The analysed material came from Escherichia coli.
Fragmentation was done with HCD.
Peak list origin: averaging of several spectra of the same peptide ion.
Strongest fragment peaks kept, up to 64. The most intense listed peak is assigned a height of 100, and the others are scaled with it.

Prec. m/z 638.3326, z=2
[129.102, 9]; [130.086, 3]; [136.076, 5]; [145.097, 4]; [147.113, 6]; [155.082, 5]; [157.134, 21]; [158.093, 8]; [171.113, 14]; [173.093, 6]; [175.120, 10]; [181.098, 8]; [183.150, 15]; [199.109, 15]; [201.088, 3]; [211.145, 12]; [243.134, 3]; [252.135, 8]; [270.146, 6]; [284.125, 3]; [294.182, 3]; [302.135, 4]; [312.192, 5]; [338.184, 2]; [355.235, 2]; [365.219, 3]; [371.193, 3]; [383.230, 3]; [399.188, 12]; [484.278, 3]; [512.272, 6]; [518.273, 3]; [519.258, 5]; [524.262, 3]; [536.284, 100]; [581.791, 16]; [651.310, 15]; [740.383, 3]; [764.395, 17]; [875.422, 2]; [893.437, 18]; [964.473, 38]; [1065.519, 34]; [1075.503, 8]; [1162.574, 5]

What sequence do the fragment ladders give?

Precursor at m/z 638.3326 and 2+, hence neutral mass 1274.651 Da.

y-ion ladder, read starting at the C-terminus, from H2O plus a proton (19.018):
y1 175.120: +156.102 = R
y2 338.184: +163.064 = Y
y4 536.284: +198.100 = a gap consistent with P + T
y5 651.310: +115.026 = D
y6 764.395: +113.085 = L/I
y7 893.437: +129.042 = E
y8 964.473: +71.036 = A
y9 1065.519: +101.046 = T
y10 1162.574: +97.055 = P
Delta (MH+ - last y): 113.08 = L/I

Starting from a proton (1.007), the b series reads from the N-terminus:
b2 211.145: +210.138 = a gap consistent with L/I + P
b3 312.192: +101.047 = T
b4 383.230: +71.038 = A
b5 512.272: +129.042 = E
b7 740.383: +228.111 = a gap consistent with D + L/I, or E + V, or M + P

Result: LPTAELD(198.100 Da)YR, incomplete where a mass is shown. Leu and Ile weigh the same, so both are written L.

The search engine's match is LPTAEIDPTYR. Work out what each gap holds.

198.100 = PT (calculated 198.100)
The whole peptide comes to 1274.651 Da, against 1274.651 measured.

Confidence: 99%
Annotated peaks: 136.076 is imm(Y) | 145.097 is internal TA-28 | 155.082 is internal TA-18 | 158.093 is y1-17 | 171.113 is internal PT-28 | 173.093 is internal TA | 175.120 is y1 | 181.098 is internal PT-18 | 183.150 is a2 | 199.109 is internal PT | 201.088 is internal AE | 211.145 is b2 | 243.134 is internal EI | 252.135 is internal PTA-18 | 270.146 is internal PTA | 284.125 is internal TAE-18 | 294.182 is b3-18 | 302.135 is internal TAE | 312.192 is b3 | 338.184 is y2 | 355.235 is a4 | 365.219 is b4-18 | 383.230 is b4 | 399.188 is internal PTAE | 484.278 is a5 | 512.272 is b5 | 518.273 is y4-18 | 519.258 is y4-17 | 524.262 is y9-18^2+ | 536.284 is y4 | 581.791 is y10^2+ | 651.310 is y5 | 740.383 is b7 | 764.395 is y6 | 875.422 is y7-18 | 893.437 is y7 | 964.473 is y8 | 1065.519 is y9 | 1162.574 is y10